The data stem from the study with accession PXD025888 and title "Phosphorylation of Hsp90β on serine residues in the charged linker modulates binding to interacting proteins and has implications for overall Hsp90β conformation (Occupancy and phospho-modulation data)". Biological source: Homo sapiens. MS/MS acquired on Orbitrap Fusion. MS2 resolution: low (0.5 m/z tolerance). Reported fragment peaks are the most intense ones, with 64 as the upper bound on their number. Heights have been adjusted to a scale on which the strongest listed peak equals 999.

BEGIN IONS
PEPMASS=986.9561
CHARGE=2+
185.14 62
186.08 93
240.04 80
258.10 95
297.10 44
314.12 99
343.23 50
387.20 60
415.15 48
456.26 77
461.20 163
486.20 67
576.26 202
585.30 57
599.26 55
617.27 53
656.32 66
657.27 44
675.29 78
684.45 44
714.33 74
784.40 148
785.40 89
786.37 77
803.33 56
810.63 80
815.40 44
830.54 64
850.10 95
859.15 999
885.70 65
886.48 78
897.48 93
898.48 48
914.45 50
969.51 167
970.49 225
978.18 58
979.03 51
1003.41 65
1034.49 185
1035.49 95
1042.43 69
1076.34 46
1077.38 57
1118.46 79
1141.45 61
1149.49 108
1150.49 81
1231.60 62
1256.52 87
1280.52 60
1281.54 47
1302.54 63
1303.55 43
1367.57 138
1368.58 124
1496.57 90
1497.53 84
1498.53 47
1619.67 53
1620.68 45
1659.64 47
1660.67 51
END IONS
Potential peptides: {"GQQYESMDHIQAELSAR[+10.0083]": "99%"}
Theoretical neutral mass: 1971.8984 Da | Error: -0.4 ppm | Explained intensity: 53% | Source protein: eEF1A lysine and N-terminal methyltransferase (METTL13, Q8N6R0) | Protein positions: 341-357 | Protein's organism: Homo sapiens | Observed mass: 1971.898 Da
Peaks accounted for: y1 = 185.14 | b2 = 186.08 | b3-NH3 = 297.10 | b3 = 314.12 | y3 = 343.23 | y4 = 456.26 | y5 = 585.30 | y6 = 656.32 | y12 2+ = 684.45 | y7 = 784.40 | y7 iso1 = 785.40 | y14 2+ = 830.54 | b15 2+ = 859.15 | y8 = 897.48 | y8 iso1 = 898.48 | y9 = 1034.49 | y9 iso1 = 1035.49 | b9 = 1076.34 | y10 = 1149.49 | y10 iso1 = 1150.49 | y11 = 1280.52 | y11 iso1 = 1281.54 | y12 = 1367.57 | y12 iso1 = 1368.58 | y13 = 1496.57 | y13 iso1 = 1497.53 | y14 = 1659.64 | y14 iso1 = 1660.67